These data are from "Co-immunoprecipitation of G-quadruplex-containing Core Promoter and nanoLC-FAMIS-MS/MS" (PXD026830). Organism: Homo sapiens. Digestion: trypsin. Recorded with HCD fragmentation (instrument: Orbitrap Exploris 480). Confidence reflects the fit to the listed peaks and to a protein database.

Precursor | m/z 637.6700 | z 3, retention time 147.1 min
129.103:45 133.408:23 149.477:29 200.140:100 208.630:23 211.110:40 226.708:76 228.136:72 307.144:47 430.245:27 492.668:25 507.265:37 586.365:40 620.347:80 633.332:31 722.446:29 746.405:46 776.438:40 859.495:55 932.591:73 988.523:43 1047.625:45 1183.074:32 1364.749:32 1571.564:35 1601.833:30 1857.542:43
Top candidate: KEVFELLEM[+15.9949]GVLSLC[+57.0215]K
Conf.: almost certain
Modified residues: oxidation on M9 and carbamidomethylation on C15
Elemental formula: C85H143N19O26S2
Theoretical neutral mass: 1909.9893 Da
Mass error: -0.6 ppm
Cleavages seen: 8 of 15
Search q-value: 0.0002
Protein: Protein CMSS1 (CMSS1, Q9BQ75)
Position in protein: 255-270
Protein's organism: Homo sapiens
Observed mass: 1909.988 Da
Peak labels:
620.347: y5
859.495: b7
307.144: y2
746.405: b6
129.103: y1-H2O
988.523: b8
776.438: y7
507.265: y4
633.332: b5
430.245: b7²⁺